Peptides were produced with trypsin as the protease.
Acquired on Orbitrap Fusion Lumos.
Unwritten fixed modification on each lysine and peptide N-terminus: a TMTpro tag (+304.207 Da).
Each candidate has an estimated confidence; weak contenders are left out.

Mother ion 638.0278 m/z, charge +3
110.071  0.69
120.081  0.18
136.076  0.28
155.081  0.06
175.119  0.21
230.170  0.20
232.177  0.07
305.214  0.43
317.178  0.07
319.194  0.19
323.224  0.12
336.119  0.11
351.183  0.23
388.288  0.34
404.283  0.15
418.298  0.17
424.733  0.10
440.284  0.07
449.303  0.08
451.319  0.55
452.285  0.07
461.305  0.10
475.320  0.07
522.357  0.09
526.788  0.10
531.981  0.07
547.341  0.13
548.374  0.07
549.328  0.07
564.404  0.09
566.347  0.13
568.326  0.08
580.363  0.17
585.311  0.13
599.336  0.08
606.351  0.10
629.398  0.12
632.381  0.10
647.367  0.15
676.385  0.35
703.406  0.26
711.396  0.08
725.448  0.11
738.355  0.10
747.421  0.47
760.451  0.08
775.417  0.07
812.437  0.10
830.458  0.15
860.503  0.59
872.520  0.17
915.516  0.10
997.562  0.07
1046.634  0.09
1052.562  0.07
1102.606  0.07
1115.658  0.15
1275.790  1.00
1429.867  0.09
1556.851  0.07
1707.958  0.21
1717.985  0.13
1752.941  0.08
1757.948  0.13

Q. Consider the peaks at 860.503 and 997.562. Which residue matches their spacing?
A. The gap equals 137.059 and corresponds to histidine (H), which has a residue mass of 137.059.

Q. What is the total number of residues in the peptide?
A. Residue count: 11.

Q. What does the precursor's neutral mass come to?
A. Using (m/z − 1.00728) × 3, the mass is 1911.062 Da.

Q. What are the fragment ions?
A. Imm-H 110.071 | Imm-Y 136.076 | whole tag 305.214 | b1 418.298 | y6²⁺ 526.788 | b2 547.341 | b3 676.385 | internal KYD 711.396 | b4 747.421 | b5 860.503 | y5 915.516 | b6 997.562 | y6 1052.562 | b7 1429.867 | b9 1707.958

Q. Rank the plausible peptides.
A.
- LEEALHKYDSV (confidence 99%)